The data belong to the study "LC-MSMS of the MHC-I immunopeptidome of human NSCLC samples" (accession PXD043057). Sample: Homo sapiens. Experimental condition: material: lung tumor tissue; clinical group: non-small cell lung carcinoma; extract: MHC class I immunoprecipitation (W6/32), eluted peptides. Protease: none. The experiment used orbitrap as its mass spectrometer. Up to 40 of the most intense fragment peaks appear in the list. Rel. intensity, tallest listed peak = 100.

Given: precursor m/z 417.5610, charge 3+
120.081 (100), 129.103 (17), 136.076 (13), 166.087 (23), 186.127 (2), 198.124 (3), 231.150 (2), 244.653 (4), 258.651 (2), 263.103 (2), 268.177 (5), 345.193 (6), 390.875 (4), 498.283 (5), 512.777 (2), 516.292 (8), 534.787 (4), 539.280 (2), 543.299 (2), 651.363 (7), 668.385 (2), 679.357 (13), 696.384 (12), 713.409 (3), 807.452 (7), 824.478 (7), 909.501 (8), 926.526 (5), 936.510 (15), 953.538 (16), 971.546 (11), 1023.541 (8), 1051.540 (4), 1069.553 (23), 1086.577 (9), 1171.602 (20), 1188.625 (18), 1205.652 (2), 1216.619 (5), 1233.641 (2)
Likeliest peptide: KRFTYKFNF (very high)
Modifications: none
Chemical formula: C62H87N15O13
Theoretical neutral mass: 1249.6608 Da
Explained intensity: 56%
Identified fragments: immonium F (120.08), immonium Y (136.08), y1 (166.09), b4-NH3 2+ (258.65), y2-NH3 (263.10), b2-NH3 (268.18), b4-NH3 (516.29), b8-NH3 2+ (534.79), b8 2+ (543.30), a5 (668.39), b5-NH3 (679.36), b5 (696.38), b6-NH3 (807.45), b6 (824.48), b7-H2O (953.54), b7 (971.55)